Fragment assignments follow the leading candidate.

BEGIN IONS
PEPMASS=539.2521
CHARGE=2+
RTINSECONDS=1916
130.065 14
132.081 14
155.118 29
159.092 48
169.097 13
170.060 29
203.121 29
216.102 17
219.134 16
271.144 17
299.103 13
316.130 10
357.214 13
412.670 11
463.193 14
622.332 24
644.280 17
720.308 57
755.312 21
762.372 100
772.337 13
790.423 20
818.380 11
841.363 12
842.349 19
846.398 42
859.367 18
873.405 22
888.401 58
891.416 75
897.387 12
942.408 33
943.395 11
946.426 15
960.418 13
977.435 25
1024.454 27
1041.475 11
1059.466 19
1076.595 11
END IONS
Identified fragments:
mz,ion
159.092,imm W
219.134,y2
316.130,b2
644.280,b5
755.312,b6-NH3
762.372,y7
772.337,b6
841.363,b7-H2O
842.349,b7-NH3
859.367,b7
873.405,y8-H2O
891.416,y8
942.408,b8-H2O
943.395,b8-NH3
960.418,b8
Rank 1: WEGRDQSTV
Confidence: 99%
Formula: C45H68N14O17
Calculated monoisotopic mass: 1076.4887 Da
Precursor error: +0.9 ppm
Matched intensity: 44%
Cleavages seen: 6 of 8
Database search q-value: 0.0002

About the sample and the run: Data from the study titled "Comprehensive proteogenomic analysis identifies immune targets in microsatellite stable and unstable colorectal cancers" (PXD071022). The sample is from Homo sapiens. Sample conditions: material: primary tumor tissue (large intestine); clinical group: mucinous adenocarcinoma; extract: HLA class I peptides (W6/32 immunoprecipitation). No protease digestion was performed before the peptides were measured. The peptides were measured on Orbitrap Ascend.